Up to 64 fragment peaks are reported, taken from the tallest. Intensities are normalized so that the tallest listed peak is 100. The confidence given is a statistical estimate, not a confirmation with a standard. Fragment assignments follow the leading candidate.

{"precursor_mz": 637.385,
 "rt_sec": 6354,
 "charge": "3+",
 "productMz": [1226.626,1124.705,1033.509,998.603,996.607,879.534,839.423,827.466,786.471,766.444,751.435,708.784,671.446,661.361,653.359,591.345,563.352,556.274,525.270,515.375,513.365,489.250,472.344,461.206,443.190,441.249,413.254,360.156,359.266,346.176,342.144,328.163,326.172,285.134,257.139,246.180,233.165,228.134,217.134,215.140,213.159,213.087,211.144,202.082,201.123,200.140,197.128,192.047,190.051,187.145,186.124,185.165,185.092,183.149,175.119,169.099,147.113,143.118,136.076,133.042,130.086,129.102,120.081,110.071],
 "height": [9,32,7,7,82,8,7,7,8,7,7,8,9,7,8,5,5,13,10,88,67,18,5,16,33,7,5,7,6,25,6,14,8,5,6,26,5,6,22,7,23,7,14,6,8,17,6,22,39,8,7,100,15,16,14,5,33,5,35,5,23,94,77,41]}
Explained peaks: y1 +K at 147.113, y2 +V at 246.180, y3 +I at 359.266, y4 +L at 472.344, y6 +AQ at 671.446, y7 +D at 786.471, y9 +PL at 996.607, y10 +K at 1124.705, b2 +VI at 213.159, y1-H2O at 129.102, y1-NH3 at 130.086, a2 at 185.165, internal IDP at 326.172, internal PFT-H2O at 328.163, internal PFT at 346.176, internal DPF at 360.156, internal DPFT at 461.206, internal PLDAQ at 525.270, Imm-F at 120.081
Leading candidate: VIDPFTIKPLDAQLIVK
ID confidence: confident, 99%
Formula: C91H152N20O24
Calculated monoisotopic mass: 1909.1288 Da
Intensity explained: 48%
Bonds covered: 9 of 16
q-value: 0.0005
Protein's organism: Apis mellifera
Residues whose order the peaks leave open: V1-I2, D3-I7, P9-L10, A12-Q13

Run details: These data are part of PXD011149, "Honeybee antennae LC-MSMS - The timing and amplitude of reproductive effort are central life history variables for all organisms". Taxon: Apis mellifera. Proteins were digested with trypsin. The instrument used was Q Exactive.